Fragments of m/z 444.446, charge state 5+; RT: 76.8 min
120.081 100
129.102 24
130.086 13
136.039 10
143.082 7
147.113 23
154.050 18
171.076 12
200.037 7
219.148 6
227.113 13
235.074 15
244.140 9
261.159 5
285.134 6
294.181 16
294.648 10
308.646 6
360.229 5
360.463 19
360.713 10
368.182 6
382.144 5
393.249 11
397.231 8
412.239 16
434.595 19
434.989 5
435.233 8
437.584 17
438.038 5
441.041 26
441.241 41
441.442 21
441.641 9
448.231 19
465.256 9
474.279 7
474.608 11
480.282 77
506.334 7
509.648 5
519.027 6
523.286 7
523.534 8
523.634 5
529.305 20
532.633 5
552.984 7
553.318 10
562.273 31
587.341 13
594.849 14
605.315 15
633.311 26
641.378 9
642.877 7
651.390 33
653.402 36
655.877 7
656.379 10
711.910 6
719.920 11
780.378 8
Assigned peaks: 120.081 = imm(F) | 129.102 = y1-H2O | 130.086 = y1-NH3 | 147.113 = y1 | 227.113 = b2-NH3 | 244.140 = b2 | 285.134 = int. FH | 308.646 = b6-NH3++ | 434.595 = y10+++ | 441.041 = precursor-NH3^5 | 441.241 = precursor-NH3^5 isotope | 441.442 = precursor-NH3^5 2nd isotope | 441.641 = precursor-NH3^5 3rd isotope | 448.231 = b4 | 480.282 = y11+++ | 529.305 = y12+++ | 552.984 = y13+++ | 553.318 = y13+++ isotope | 562.273 = b5 | 594.849 = y9++ | 605.315 = a6 | 633.311 = b6 | 642.877 = y10-NH3++ | 651.390 = y10++ | 719.920 = y11++ | 780.378 = b7
Best hit: SRFGNAFHLC(cam)REILRLTK 90%
Mods: carbamidomethylation on C10 | Explained intensity: 61% | Bonds covered: 8 of 17

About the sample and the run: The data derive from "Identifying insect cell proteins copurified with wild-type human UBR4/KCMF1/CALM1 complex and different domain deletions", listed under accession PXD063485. Sample source (organism): Trichoplusia ni. Conditions of this sample: strain: High Five cells; material: purified recombinant human UBR4/KCMF1/CALM1 complex with copurified insect proteins; extract: HisTrap affinity and size-exclusion purification. The protease used was trypsin. For these measurements the instrument was Orbitrap Exploris 480 and fragmentation was done by HCD.